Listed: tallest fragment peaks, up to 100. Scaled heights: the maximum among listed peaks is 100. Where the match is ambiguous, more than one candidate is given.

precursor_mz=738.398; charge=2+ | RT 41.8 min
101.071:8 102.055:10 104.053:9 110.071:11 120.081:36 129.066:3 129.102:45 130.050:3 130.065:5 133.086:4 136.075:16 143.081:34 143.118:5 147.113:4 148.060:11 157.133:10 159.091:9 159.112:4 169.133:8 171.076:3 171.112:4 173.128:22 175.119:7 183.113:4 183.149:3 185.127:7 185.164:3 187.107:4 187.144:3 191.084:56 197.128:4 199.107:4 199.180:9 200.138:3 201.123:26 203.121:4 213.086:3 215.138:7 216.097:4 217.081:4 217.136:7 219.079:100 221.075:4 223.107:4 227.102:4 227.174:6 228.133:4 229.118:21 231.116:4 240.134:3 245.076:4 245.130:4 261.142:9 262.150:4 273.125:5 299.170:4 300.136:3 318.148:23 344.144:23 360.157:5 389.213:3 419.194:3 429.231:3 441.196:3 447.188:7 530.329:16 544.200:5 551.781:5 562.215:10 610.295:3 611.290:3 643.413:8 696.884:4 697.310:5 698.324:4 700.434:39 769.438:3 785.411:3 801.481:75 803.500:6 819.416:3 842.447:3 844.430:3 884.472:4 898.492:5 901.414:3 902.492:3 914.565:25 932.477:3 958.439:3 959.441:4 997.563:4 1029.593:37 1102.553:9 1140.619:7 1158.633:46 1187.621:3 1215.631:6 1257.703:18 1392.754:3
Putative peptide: SMVEDITGLRLLE
Posterior probability: 90%
Calculated monoisotopic mass: 1474.7701 Da
Explained intensity: 63%
Bonds covered: 11 of 12
Species: Homo sapiens
Measured neutral mass: 1474.781 Da
Residues the ladder does not order: S1-M2
Annotation:
148.060,y1
261.142,y2
530.329,y4
643.413,y5
700.434,y6
801.481,y7
914.565,y8
1029.593,y9
1158.633,y10
1257.703,y11
219.079,b2
318.148,b3
447.188,b4
562.215,b5
1102.553,b10
551.781,b10²⁺
1215.631,b11
130.050,y1-H2O
1140.619,y10-H2O
300.136,b3-H2O
544.200,b5-H2O
191.084,a2
419.194,a4
143.118,internal-GL-CO
171.112,internal-GL
187.144,internal-IT-CO
197.128,internal-IT-H2O
199.180,internal-LL-CO
201.123,internal-VE-CO
203.121,internal-MV-CO
215.138,internal-IT
217.081,internal-ED-CO
227.174,internal-LL
229.118,internal-VE
231.116,internal-MV
245.076,internal-ED
344.144,internal-VED
360.157,internal-MVE
102.055,immonium E
104.053,immonium M

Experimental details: Sample from Homo sapiens. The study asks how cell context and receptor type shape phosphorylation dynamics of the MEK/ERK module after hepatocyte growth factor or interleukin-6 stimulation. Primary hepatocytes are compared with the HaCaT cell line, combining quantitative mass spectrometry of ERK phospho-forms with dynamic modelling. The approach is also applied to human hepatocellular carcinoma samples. Fragmentation method: HCD.